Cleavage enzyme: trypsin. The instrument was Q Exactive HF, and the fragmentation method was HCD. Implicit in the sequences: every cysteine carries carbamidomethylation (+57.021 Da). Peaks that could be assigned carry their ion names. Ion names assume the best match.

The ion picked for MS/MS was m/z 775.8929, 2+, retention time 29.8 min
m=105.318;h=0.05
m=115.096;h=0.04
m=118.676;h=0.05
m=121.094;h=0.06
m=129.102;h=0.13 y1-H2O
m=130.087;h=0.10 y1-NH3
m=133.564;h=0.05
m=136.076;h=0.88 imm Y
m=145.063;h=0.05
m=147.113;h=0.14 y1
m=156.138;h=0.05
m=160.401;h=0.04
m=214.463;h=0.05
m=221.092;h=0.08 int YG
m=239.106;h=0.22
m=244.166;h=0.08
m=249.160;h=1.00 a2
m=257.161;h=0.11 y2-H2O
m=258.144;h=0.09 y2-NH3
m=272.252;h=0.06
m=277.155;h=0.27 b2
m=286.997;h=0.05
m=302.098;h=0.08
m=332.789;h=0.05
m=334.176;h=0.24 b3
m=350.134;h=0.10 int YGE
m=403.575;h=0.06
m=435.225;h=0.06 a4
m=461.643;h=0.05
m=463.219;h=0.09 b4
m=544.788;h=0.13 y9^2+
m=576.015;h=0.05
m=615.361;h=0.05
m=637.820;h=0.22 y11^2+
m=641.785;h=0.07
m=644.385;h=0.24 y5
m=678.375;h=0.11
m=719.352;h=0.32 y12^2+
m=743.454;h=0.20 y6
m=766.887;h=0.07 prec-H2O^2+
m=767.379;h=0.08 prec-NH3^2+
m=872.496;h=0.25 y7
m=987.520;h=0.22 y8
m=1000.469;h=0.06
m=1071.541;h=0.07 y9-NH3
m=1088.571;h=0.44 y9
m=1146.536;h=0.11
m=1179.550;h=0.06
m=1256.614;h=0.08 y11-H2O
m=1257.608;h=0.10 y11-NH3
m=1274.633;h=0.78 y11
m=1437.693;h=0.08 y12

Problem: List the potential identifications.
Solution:
1. IYGETDEVNRVQK: near certain

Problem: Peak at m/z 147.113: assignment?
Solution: That's y1 at m/z 147.113, in other words the last residue (K), charge 1+.

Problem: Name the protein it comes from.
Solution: Magnesium protoporphyrin IX methyltransferase, chloroplastic (CHLM, Q9SW18, Arabidopsis thaliana), residues 108 to 120.

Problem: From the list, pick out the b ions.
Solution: b2, b3 and b4.

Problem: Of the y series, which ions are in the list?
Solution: y1, y5, y6, y7, y8, y9, y11 and y12.